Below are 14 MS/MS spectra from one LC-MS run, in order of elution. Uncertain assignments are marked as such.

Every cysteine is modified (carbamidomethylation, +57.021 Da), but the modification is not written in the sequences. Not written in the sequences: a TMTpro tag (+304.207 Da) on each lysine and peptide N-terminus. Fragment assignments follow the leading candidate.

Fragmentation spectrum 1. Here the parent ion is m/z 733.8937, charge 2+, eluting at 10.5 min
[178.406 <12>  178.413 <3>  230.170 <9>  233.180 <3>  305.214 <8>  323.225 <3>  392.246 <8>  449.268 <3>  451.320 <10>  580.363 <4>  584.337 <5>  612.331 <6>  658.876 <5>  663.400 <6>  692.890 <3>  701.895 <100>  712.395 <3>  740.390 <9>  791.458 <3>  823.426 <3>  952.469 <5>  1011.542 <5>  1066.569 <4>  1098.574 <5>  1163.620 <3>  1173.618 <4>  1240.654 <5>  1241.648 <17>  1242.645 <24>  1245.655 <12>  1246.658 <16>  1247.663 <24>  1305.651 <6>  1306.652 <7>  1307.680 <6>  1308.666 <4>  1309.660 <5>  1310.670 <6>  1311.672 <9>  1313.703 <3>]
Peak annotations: cleaved tag at 305.214, b1 at 392.246, b2 at 449.268, y1 at 451.320, y2 at 580.363, a3 at 584.337, b3 at 612.331, y3-CH4SO at 663.400, parent-CH4SO++ at 701.895, a4 at 712.395, b4 at 740.390, y4-CH4SO at 791.458, b5-CH4SO at 823.426, b6-CH4SO at 952.469, y6-CH4SO at 1011.542
Possible sequences:
#1 SGYQM[+15.9949]EK (90%)
Explained intensity: 48% | Taxon: Homo sapiens | Neutral mass: 1465.773 Da

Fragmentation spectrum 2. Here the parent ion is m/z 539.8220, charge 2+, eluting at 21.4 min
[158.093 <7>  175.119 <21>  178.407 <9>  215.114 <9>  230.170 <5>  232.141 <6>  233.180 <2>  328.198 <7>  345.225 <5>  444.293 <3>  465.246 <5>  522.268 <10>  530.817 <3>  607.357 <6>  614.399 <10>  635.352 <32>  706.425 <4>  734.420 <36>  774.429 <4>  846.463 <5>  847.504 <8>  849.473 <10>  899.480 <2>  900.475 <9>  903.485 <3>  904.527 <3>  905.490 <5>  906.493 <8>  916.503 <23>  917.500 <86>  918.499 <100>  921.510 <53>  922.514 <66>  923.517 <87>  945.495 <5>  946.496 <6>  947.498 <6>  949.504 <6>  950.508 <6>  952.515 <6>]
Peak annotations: y1-NH3 at 158.093, y1 at 175.119, y2-NH3 at 215.114, y2 at 232.141, y3-NH3 at 328.198, y3 at 345.225, y4 at 444.293, b1 at 465.246, b2 at 522.268, parent-H2O++ at 530.817, a3 at 607.357, y6 at 614.399, b3 at 635.352, a4 at 706.425, b4 at 734.420, b5 at 847.504, b6 at 904.527
Possible sequences:
#1 CGLVIGR (99%)
Explained intensity: 25% | Taxon: Homo sapiens | Neutral mass: 1077.629 Da

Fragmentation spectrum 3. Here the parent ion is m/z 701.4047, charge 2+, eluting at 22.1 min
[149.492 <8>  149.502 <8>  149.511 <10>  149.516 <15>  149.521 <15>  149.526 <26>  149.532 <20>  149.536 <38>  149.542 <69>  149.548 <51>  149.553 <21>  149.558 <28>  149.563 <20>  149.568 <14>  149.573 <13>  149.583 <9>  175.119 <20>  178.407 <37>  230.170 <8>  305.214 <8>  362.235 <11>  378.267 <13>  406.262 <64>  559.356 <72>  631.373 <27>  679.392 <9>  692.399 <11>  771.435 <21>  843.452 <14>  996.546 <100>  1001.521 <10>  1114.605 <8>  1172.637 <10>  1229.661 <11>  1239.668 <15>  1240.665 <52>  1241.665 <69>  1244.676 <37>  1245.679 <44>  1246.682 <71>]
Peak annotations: y1 at 175.119, cleaved tag at 305.214, a1 at 378.267, b1 at 406.262, y5 at 559.356, b3 at 631.373, parent-H2O++ at 692.399, y7 at 771.435, b5 at 843.452, y9 at 996.546, b7 at 1001.521, b8 at 1114.605
Possible sequences:
#1 TPQPDSALIR (99%)
Explained intensity: 33% | Taxon: Homo sapiens | Neutral mass: 1400.795 Da

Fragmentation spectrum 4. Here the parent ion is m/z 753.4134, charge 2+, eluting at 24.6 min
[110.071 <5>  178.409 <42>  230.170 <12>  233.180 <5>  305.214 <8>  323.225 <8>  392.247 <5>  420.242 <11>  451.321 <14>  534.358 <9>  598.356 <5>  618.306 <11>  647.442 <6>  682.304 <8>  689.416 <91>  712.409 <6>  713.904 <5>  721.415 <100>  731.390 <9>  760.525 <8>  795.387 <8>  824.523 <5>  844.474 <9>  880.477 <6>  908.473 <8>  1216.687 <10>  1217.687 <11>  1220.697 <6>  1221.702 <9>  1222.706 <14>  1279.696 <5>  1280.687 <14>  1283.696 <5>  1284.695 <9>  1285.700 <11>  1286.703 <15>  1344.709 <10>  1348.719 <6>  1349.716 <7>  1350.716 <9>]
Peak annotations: cleaved tag at 305.214, a1 at 392.247, b1 at 420.242, y1 at 451.321, y2-CH4SO at 534.358, y2 at 598.356, b3-CH4SO at 618.306, y3-CH4SO at 647.442, b3 at 682.304, parent-CH4SO++ at 721.415, b4-CH4SO at 731.390, y4-CH4SO at 760.525, b4 at 795.387, y4 at 824.523, b5-CH4SO at 844.474, a5 at 880.477, b5 at 908.473
Possible sequences:
#1 DM[+15.9949]DIIM[+15.9949]K (90%)
Explained intensity: 42% | Taxon: Homo sapiens | Neutral mass: 1504.812 Da

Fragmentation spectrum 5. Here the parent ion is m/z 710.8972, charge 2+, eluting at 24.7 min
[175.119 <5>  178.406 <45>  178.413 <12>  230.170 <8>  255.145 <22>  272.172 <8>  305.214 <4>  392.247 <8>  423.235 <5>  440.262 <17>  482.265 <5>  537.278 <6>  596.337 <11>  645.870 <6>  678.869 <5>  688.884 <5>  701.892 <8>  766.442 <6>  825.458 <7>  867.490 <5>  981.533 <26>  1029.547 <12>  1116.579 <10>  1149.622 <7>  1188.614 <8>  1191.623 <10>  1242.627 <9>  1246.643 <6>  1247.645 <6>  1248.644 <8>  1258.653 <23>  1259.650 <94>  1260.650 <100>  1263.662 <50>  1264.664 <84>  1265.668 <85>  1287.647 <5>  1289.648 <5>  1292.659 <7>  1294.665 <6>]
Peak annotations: y1 at 175.119, y2-NH3 at 255.145, y2 at 272.172, cleaved tag at 305.214, b1 at 392.247, y4-NH3 at 423.235, y4 at 440.262, y5-NH3 at 537.278, b3 at 596.337, parent-H2O++ at 701.892, b5 at 766.442, y8 at 825.458, b6 at 867.490, b7 at 981.533, y10 at 1029.547, b9 at 1149.622
Possible sequences:
#1 SGFLGTNPAPR (99%)
Explained intensity: 21% | Taxon: Homo sapiens | Neutral mass: 1419.780 Da

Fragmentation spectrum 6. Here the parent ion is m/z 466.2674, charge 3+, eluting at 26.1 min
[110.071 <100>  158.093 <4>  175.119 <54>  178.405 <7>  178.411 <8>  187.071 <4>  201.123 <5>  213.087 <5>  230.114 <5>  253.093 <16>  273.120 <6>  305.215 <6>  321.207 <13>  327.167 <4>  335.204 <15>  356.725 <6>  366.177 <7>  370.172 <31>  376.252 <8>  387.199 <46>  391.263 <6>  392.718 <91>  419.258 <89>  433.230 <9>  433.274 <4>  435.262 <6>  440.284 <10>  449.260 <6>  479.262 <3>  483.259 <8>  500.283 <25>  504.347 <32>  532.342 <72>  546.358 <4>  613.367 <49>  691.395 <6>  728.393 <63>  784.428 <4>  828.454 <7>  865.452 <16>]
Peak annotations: imm. H at 110.071, y1-NH3 at 158.093, y1 at 175.119, internal PD at 213.087, internal HD at 253.093, y2-NH3 at 273.120, cleaved tag at 305.215, b3++ at 335.204, internal IHD at 366.177, y3-NH3 at 370.172, y3 at 387.199, a1 at 391.263, b4++ at 392.718, b1 at 419.258, y7++ at 433.230, b5++ at 449.260, internal IHDI at 479.262, y4-NH3 at 483.259, y4 at 500.283, a2 at 504.347, b2 at 532.342, y5 at 613.367, y6 at 728.393, b4 at 784.428, y7 at 865.452
Possible sequences:
#1 NIHDIIPDR (99%)
Explained intensity: 89% | Taxon: Homo sapiens | Neutral mass: 1395.780 Da

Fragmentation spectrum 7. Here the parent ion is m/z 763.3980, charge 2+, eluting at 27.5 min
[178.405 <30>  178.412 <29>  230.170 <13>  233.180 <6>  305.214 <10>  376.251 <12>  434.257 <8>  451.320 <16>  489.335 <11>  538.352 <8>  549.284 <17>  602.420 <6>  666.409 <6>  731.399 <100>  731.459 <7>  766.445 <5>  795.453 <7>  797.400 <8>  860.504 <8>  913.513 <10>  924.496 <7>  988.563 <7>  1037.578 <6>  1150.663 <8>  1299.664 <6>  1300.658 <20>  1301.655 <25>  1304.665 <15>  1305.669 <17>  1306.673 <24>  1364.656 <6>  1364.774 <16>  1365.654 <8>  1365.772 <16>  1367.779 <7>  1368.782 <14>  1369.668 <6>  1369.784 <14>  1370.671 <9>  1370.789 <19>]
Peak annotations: cleaved tag at 305.214, b1 at 434.257, y1 at 451.320, b2 at 549.284, parent-CH4SO++ at 731.399, y4-CH4SO at 766.445, b4 at 797.400, y5-CH4SO at 913.513
Possible sequences:
#1 EDFTMM[+15.9949]K (45%)
#2 EDFTM[+15.9949]MK (45%)
The site of the modification is ambiguous.
Taxon: Homo sapiens | Neutral mass: 1524.781 Da

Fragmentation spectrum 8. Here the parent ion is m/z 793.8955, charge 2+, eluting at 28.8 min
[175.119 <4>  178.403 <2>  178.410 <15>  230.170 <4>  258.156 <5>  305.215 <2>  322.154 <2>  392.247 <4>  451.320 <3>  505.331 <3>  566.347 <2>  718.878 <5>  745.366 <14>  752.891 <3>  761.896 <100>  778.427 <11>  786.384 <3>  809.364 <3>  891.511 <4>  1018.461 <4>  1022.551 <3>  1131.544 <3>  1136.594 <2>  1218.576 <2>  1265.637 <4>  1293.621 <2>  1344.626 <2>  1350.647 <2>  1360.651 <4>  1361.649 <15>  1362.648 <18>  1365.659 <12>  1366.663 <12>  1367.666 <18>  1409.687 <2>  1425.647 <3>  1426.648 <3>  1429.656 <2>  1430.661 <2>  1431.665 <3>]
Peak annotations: y1 at 175.119, y2-CH4SO at 258.156, cleaved tag at 305.215, y2 at 322.154, b1 at 392.247, b2 at 505.331, y6-CH4SO at 745.366, parent-CH4SO++ at 761.896, b5 at 778.427, y6 at 809.364, b6 at 891.511, y9-CH4SO at 1018.461, b7 at 1022.551, y10-CH4SO at 1131.544, b8 at 1136.594, b9 at 1265.637
Possible sequences:
#1 SLGTDLMNEM[+15.9949]R (90%)
Explained intensity: 55% | Taxon: Homo sapiens | Neutral mass: 1585.776 Da

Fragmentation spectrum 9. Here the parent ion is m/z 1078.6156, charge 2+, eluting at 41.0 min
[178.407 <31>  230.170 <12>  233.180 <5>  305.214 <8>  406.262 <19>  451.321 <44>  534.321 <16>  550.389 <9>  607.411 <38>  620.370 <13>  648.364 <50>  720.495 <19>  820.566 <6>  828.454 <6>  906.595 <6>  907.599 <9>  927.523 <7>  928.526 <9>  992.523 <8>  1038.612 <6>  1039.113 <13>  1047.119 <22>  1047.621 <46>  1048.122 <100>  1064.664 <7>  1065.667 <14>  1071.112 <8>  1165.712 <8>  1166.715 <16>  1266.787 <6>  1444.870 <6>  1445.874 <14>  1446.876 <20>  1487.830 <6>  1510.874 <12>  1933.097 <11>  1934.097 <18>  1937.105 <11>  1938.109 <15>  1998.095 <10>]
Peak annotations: cleaved tag at 305.214, b1 at 406.262, y1 at 451.321, b2 at 534.321, y2 at 550.389, y3 at 607.411, a3 at 620.370, b3 at 648.364, y4 at 720.495, b5-CH4SO at 828.454, y6 at 906.595, b6-CH4SO at 927.523, y8 at 1064.664, y9 at 1165.712, y12-CH4SO at 1444.870
Possible sequences:
#1 TQNPM[+15.9949]VTGTSVLGVK (99%)
Explained intensity: 38% | Taxon: Homo sapiens | Neutral mass: 2155.217 Da

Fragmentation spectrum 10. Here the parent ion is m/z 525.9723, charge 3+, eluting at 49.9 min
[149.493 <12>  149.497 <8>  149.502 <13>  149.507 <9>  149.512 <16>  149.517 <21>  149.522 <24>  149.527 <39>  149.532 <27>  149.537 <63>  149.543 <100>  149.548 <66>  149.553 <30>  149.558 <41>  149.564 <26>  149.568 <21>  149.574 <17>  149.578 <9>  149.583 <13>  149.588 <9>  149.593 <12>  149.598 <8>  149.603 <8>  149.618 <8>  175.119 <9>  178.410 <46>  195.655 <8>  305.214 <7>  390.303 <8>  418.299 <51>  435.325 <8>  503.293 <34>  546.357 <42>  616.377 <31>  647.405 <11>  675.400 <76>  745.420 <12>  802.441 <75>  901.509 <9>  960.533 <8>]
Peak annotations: y1 at 175.119, cleaved tag at 305.214, a1 at 390.303, b1 at 418.299, y4 at 503.293, b2 at 546.357, y5 at 616.377, a3 at 647.405, b3 at 675.400, y6 at 745.420, y7 at 802.441, y8 at 901.509, b6 at 960.533
Possible sequences:
#1 IQEVGEITNLR (99%)
Explained intensity: 36% | Taxon: Homo sapiens | Neutral mass: 1574.895 Da

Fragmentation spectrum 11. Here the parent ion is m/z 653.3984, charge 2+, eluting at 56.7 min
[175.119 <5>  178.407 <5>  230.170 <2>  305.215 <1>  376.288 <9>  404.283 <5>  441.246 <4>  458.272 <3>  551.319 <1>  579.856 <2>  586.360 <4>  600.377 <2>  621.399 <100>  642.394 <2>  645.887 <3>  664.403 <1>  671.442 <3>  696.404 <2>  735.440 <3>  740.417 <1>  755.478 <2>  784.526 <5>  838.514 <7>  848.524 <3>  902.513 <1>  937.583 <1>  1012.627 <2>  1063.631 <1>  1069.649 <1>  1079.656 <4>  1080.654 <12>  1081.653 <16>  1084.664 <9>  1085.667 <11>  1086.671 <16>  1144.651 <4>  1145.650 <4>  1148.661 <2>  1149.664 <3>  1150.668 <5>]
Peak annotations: y1 at 175.119, cleaved tag at 305.215, a1 at 376.288, b1 at 404.283, y4-NH3 at 441.246, y4 at 458.272, b2 at 551.319, parent-CH4SO++ at 621.399, y6 at 642.394, b3 at 664.403, b4-CH4SO at 671.442, b4 at 735.440, y7 at 755.478, b5-CH4SO at 784.526, y8-CH4SO at 838.514, b5 at 848.524, y8 at 902.513
Possible sequences:
#1 VM[+15.9949]LALPSVR (99%)
Explained intensity: 59% | Taxon: Homo sapiens | Neutral mass: 1304.782 Da

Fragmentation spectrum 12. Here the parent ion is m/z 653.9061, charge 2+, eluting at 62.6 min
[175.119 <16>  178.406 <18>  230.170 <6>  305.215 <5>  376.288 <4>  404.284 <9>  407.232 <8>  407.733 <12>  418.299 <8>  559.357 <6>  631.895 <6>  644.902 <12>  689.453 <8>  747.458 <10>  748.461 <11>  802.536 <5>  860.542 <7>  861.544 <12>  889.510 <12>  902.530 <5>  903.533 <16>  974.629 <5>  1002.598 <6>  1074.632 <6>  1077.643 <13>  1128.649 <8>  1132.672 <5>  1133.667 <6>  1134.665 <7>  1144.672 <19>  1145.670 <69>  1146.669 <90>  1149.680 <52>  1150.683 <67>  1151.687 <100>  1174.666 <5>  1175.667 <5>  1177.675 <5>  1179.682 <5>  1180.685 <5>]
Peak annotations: y1 at 175.119, cleaved tag at 305.215, b1 at 418.299, parent-H2O++ at 644.902, b4 at 689.453, b5 at 802.536, y9 at 889.510
Possible sequences:
#1 LASILTSAAR (90%)
Explained intensity: 10% | Taxon: Homo sapiens | Neutral mass: 1305.798 Da
Likely also present: VLTEIIASR (2+), giving y5 at 559.357, b4 at 747.458, b5 at 860.542, y8 at 902.530

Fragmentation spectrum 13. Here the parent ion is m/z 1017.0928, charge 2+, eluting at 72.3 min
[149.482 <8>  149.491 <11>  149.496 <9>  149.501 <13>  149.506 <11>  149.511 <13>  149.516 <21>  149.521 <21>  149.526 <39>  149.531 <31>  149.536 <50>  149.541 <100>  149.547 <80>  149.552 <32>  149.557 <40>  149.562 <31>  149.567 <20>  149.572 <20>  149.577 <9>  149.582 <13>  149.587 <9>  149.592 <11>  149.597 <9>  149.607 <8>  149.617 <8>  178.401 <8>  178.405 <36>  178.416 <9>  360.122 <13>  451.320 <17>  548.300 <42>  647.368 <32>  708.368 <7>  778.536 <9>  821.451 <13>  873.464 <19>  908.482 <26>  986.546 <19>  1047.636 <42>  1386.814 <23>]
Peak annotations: y1 at 451.320, b3 at 548.300, b4 at 647.368, y4 at 778.536, b6 at 873.464, b7 at 986.546, y7 at 1047.636, y10 at 1386.814
Possible sequences:
#1 GADVPEIPGDLTLK (90%)
Explained intensity: 22% | Taxon: Homo sapiens | Neutral mass: 2032.171 Da

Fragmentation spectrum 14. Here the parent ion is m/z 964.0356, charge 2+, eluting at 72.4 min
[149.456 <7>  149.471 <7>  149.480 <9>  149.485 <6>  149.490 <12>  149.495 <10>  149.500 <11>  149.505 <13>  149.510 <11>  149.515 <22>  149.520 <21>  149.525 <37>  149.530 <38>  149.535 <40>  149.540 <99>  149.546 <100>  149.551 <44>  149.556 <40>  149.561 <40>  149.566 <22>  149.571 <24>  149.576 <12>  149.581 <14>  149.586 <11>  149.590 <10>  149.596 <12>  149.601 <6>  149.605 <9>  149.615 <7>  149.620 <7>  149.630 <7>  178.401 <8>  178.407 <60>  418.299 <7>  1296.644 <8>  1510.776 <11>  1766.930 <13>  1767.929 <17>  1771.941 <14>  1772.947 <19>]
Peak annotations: b1 at 418.299
Possible sequences:
#1 LTIYVCQESLQLR (60%)
#2 none of these (40%)
Neutral mass: 1926.057 Da

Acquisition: Source organism: Homo sapiens. Protein digestion was performed with trypsin. Note that the data were acquired on Orbitrap Fusion Lumos with HCD fragmentation.